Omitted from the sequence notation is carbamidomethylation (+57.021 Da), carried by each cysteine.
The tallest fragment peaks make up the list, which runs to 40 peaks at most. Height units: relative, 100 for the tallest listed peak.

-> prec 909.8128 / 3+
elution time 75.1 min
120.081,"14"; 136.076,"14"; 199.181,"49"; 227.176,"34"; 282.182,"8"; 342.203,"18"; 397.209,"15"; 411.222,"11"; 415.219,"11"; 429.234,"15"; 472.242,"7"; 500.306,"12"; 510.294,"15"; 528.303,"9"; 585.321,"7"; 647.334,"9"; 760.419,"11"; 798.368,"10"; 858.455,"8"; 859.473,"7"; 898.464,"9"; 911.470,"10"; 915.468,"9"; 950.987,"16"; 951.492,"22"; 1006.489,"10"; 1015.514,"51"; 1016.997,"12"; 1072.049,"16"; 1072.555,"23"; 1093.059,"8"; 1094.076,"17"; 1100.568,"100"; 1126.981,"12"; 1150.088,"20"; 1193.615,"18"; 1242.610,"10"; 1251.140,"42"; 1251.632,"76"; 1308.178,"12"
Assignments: {"y16++": 915.47, "y17++": 950.99, "y18++": 1015.51, "y19++": 1072.05, "y20++": 1100.57, "y21++": 1150.09, "y22++": 1193.62, "y23++": 1251.14, "b2": 227.18, "b3": 342.20, "b4": 429.23, "b5": 528.30, "b6": 585.32, "y18-H2O++": 1006.49, "y23-NH3++": 1242.61, "b4-H2O": 411.22, "b5-H2O": 510.29, "a2": 199.18, "a5": 500.31, "internal LDSV": 415.22, "y17++ iso1": 951.49, "y19++ iso1": 1072.56, "y23++ iso1": 1251.63}
Best hit: ILDSVGIEADDDRLNKVISELNGKN
Certainty: 90%
Other possibilities: none close
Molecular formula: C115H195N33O43
Precursor error: +2.9 ppm
Bond coverage: 8 of 24
Protein's organism: Homo sapiens
Neutral mass: 2726.417 Da
Order not shown by the fragments: D10-N25

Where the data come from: The sample was taken from Homo sapiens. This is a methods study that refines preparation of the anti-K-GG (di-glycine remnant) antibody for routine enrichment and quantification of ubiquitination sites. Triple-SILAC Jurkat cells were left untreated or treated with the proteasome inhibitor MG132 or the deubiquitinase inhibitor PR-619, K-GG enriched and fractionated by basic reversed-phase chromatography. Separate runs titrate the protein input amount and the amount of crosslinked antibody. Sample details: strain: Jurkat; extract: K-GG peptide immunoprecipitation; method: SILAC triple labelling (light/medium/heavy), basic reversed-phase fractionation; fraction: basic reversed-phase fraction 1. Tandem mass spectra were obtained by HCD.